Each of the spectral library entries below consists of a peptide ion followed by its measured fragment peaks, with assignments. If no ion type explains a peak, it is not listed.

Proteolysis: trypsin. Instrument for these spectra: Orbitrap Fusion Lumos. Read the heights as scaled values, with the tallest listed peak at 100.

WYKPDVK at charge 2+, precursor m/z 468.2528
129.102 80 y1-H2O
130.086 26 y1-NH3
136.076 12 immonium Y
147.112 53 y1
159.091 76 immonium W
213.087 18 internal PD
226.155 4 internal KP
228.170 10 y2-H2O
229.153 3 y2-NH3
246.181 100 y2
292.165 13 internal YK
312.155 25 internal PDV
322.155 49 a2
341.181 17 internal KPD
350.149 11 b2
361.207 7 y3
440.248 20 y4-H2O
458.260 89 y4
461.217 21 b3-NH3
504.246 4 internal YKPD
568.342 7 y5-H2O
586.356 34 y5
690.322 18 b5
749.417 39 y6
Probability: 0.99

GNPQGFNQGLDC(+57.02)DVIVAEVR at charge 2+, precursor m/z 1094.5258
120.081 4 immonium F
172.071 5 b2
175.119 20 y1
198.123 9 internal PQ-CO
226.118 55 internal PQ
243.108 4 internal NQ
252.098 8 b3-NH3
257.159 4 y2-NH3
269.124 5 b3
274.187 42 y2
283.139 24 internal PQG
319.139 3 internal GFN
380.156 12 b4-NH3
403.228 15 y3
437.178 16 b5-NH3
454.205 4 b5
474.265 40 y4
544.248 12 internal PQGFN
573.335 38 y5
584.243 8 b6-NH3
601.273 8 b6
686.418 28 y6
698.286 5 b7-NH3
715.318 4 b7
785.486 44 y7
900.516 10 y8
1060.543 58 y9
1158.539 4 y10-NH3
1175.570 52 y10
1288.656 19 y11
1345.675 100 y12
1456.709 28 y13-NH3
1473.738 15 y13
1570.753 9 y14-NH3
1587.775 42 y14
1734.842 10 y15
1774.840 5 y16-NH3
1791.869 28 y16
1999.953 13 y18-NH3
2016.974 25 y18
Probability: 0.99

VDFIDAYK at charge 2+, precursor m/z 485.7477
120.081 100 immonium F
129.102 14 y1-H2O
130.086 7 y1-NH3
136.076 7 immonium Y
147.113 18 y1
187.107 34 a2
215.102 32 b2
229.120 3 internal ID
233.164 13 internal FI-CO
235.107 9 internal AY
261.159 5 internal FI
263.102 11 internal DF
292.166 4 y2-H2O
300.156 8 internal IDA
310.176 29 y2
350.134 4 internal DAY
376.187 23 internal DFI
381.212 30 y3
447.221 13 internal FIDA
491.211 10 internal DFID
496.239 46 y4
609.325 31 y5
756.391 72 y6
853.406 4 y7-H2O
871.418 74 y7
Probability: 0.99